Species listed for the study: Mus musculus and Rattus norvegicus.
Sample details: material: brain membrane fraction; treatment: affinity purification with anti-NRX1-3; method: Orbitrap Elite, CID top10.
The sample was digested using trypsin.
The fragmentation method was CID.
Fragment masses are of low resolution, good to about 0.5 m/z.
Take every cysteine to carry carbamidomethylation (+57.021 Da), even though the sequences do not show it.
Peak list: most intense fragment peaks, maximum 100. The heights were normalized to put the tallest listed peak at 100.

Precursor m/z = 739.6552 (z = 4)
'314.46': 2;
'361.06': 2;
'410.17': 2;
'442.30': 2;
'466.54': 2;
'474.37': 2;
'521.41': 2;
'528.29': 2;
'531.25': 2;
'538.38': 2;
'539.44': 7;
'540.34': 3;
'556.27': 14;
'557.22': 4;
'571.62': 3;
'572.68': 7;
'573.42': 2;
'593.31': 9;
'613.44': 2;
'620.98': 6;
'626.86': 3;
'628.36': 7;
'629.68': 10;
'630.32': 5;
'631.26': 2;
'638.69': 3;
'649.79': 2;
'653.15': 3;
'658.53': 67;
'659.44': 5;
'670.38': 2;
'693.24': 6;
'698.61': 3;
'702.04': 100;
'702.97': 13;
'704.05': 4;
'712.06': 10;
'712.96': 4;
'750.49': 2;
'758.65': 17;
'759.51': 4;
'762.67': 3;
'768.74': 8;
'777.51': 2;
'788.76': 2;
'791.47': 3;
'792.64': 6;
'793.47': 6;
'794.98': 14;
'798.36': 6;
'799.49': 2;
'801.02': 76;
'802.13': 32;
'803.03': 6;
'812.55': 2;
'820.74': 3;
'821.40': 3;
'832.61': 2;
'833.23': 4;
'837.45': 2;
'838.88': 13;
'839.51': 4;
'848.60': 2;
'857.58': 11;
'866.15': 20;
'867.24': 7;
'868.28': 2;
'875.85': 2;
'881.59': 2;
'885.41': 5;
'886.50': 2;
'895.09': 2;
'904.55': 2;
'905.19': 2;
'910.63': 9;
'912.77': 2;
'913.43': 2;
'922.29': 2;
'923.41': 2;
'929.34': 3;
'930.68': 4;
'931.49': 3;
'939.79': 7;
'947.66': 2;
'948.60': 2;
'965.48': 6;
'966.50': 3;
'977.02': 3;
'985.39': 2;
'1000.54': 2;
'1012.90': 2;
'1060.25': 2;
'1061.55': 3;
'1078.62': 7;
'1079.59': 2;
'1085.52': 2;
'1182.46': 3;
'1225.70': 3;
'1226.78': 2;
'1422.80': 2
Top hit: LLSQNPPSQIFQSLSGNGRPLQPLAHR
Conf.: 99%
Could also be: none found
PTMs: none; Theoretical neutral mass: 2954.5839 Da; Error: +2.6 ppm; Backbone bonds with an ion: 11 of 26; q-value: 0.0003
Annotation:
442.30 → b4
556.27 → b5
557.22 → b5 13C
593.31 → y5
629.68 → y11++
658.53 → y12++
702.04 → y13++
712.06 → b13-H2O++
758.65 → y14++
768.74 → y21+++ or b14-H2O++
777.51 → b14++
794.98 → y22-H2O+++
801.02 → y22+++
838.88 → y23+++
866.15 → y16++
910.63 → y25+++
965.48 → b9
966.50 → b9 13C
1078.62 → b10
1079.59 → b10 13C
1225.70 → b11
1226.78 → b11 13C